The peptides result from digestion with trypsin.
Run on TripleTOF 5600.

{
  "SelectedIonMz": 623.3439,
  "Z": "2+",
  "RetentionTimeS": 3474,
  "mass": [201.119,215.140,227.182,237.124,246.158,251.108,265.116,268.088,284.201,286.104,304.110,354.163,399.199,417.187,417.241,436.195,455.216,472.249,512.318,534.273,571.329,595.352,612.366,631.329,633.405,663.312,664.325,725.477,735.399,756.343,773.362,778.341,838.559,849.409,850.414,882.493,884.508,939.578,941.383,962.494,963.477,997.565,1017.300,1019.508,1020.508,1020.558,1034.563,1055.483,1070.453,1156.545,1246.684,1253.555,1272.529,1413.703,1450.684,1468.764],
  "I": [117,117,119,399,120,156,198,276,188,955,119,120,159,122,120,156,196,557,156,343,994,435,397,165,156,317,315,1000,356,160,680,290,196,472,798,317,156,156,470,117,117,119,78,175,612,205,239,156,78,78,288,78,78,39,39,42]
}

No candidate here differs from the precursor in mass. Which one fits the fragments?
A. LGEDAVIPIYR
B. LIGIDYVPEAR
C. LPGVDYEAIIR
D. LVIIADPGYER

B = LIGIDYVPEAR.

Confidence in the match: secure, 99%
Peak assignments:
571.329,y5
472.249,y4
849.409,y7
455.216,y4-NH3
284.201,b3
1019.508,y9
512.318,b5
246.158,y2
962.494,y8